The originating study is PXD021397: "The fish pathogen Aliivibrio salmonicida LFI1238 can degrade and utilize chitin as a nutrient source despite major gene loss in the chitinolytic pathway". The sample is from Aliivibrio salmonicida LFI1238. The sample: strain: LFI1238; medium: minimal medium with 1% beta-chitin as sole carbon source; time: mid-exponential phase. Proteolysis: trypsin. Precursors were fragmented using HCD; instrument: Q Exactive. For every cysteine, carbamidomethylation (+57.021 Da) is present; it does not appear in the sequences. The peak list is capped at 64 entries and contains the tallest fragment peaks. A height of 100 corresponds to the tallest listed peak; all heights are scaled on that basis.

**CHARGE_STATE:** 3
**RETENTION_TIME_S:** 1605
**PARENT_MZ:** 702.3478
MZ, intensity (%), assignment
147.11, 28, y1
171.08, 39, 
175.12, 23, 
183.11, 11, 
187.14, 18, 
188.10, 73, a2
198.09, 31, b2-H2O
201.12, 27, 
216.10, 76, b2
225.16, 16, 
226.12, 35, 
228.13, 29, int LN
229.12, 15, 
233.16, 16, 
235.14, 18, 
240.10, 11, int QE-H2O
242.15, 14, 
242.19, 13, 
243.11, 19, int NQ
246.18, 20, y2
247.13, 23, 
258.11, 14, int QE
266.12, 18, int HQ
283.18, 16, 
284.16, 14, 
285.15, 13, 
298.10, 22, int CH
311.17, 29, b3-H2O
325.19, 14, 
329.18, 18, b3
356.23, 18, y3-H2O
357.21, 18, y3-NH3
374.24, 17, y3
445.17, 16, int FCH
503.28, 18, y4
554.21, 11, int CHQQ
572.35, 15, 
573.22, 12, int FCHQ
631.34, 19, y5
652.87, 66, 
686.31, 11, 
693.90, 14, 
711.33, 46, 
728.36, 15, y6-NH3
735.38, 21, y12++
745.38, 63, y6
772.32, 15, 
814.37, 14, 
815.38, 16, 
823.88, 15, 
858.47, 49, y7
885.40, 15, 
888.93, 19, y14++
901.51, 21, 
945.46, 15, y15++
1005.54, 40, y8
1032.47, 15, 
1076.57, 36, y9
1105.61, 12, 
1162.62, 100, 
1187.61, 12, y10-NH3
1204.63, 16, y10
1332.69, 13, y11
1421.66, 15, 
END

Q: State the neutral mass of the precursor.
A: Taking the proton mass 1.00728 off the m/z and then multiplying by 3 gives 2104.022 Da.

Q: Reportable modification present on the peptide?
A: No, none to report.

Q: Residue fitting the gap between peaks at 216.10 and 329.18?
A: Here the gap is 113.08, a match for leucine or isoleucine (L/I) with its residue mass of 113.08.

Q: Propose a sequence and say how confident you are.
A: NTLFCHQQAFLNQEQVK 99%

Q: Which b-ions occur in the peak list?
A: b2 and b3.

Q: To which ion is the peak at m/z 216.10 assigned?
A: The signal at m/z 216.10 is annotated b2: the first 2 residues (NT), charge 1+.

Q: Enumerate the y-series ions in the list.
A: y1, y2, y3, y4, y5, y6, y7, y8, y9, y10, y11, y12, y14 and y15.